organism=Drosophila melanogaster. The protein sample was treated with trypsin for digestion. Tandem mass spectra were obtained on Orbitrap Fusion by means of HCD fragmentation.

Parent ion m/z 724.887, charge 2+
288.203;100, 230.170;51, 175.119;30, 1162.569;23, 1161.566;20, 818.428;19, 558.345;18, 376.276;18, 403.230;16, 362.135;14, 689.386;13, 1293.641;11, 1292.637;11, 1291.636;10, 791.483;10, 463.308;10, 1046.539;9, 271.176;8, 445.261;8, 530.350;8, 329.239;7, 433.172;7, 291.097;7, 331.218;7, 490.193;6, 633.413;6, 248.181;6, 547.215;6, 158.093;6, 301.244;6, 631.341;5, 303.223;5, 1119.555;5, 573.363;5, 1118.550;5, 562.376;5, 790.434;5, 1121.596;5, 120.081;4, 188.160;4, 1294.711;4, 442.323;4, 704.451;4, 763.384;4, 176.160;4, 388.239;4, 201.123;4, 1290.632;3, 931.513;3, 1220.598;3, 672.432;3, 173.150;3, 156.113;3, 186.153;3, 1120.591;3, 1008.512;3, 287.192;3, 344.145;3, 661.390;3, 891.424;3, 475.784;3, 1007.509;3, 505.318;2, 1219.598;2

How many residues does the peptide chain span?
Number of residues: 11.

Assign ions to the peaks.
  158.09 y1-NH3
  175.12 y1
  230.17 tag ion
  271.18 y2-NH3
  288.20 y2
  303.22 a1
  331.22 b1
  344.15 internal-LDD
  388.24 b2
  403.23 y3
  445.26 b3
  530.35 a4
  558.35 b4
  631.34 y5
  661.39 a5
  689.39 b5
  790.43 a6
  818.43 b6
  891.42 y7
  931.51 b7
  1046.54 b8
  1118.55 y10
  1119.56 y10 M+1
  1161.57 b9
  1162.57 b9 M+1

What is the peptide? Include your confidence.
* [TMT6plex]-TGGLMELDDLR - 99%

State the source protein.
Vacuolar-sorting protein SNF8 (lsn, Q9VD72), residues 113 to 123.

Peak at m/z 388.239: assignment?
Peak at m/z 388.239, assigned b2: the first 2 residues (TG), charge 1+.

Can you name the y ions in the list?
y1, y2, y3, y5, y7 and y10.